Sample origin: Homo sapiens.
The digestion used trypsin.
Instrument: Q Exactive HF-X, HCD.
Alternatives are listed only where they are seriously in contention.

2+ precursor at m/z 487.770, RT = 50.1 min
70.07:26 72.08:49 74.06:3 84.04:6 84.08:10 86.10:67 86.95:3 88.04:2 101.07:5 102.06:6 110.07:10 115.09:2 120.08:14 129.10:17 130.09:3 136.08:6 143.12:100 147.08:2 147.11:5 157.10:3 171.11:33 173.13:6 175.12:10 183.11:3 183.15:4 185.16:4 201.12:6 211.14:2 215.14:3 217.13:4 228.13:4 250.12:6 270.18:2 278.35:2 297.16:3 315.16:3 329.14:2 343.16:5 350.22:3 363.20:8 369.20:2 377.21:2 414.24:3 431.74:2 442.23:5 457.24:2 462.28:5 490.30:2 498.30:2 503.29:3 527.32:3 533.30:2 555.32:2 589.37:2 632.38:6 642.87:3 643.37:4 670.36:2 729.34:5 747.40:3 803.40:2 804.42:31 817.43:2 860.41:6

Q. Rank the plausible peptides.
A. AVGDGIVLCK
How sure: 0.99

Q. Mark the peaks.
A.
y1+: 147.11
y2+: 250.12
y3+: 363.20
y4+: 462.28
y6+: 632.38
y7+: 747.40
y8+: 804.42
b2+: 171.11
b3+: 228.13
b4+: 343.16
y1-H2O+: 129.10
y1-NH3+: 130.09
a2+: 143.12
a4+: 315.16
int(VG): 157.10
int(GIV): 270.18
int(VGDG): 329.14
Imm-V: 72.08
Imm-K-NH3: 84.08
Imm-L/I: 86.10
Imm-D: 88.04